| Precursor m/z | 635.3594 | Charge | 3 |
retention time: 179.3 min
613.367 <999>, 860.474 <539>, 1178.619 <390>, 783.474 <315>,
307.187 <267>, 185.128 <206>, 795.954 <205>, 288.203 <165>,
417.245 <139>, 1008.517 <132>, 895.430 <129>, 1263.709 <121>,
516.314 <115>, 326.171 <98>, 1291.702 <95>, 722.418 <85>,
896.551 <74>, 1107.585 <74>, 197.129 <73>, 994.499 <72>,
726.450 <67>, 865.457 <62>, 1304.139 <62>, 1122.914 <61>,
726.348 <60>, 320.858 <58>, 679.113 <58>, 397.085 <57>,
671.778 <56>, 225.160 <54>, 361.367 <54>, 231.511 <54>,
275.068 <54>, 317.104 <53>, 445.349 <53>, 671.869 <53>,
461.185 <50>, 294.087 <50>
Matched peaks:
y5	613.37
y14^2+	860.47
b10	1178.62
y7	783.47
y5^2+	307.19
b2	185.13
y13^2+	795.95
y2	288.20
y3	417.25
b8	1008.52
b7	895.43
a11	1263.71
y4	516.31
int PVE	326.17
b11	1291.70
y12^2+	722.42
y8	896.55
int PV	197.13
y6	726.45
Best match: ALEFYRDLLGLPVELR, probability 99%
Elemental formula: C89H142N22O24; Monoisotopic mass: 1903.0567 Da; Cleavages seen: 11 of 15; Protein: Pyridoxal phosphate biosynthetic protein PdxA (pdxA, Q8KEU1); Measured neutral mass: 1903.056 Da

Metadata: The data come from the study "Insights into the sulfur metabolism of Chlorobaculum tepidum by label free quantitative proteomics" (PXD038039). The sample derives from Chlorobaculum tepidum TLS. Lysis in S-TRAP buffer, TCEP/IAA, S-TRAP digestion, C18 desalting; nanoLC (C18, 45 min gradient for globules, 180 min for cells) on Orbitrap Fusion Lumos, DDA, HCD. Experimental condition: material: whole cell lysate; time: 40 hours post incubation. Proteolytic enzyme: trypsin. Ion dissociation was performed by HCD.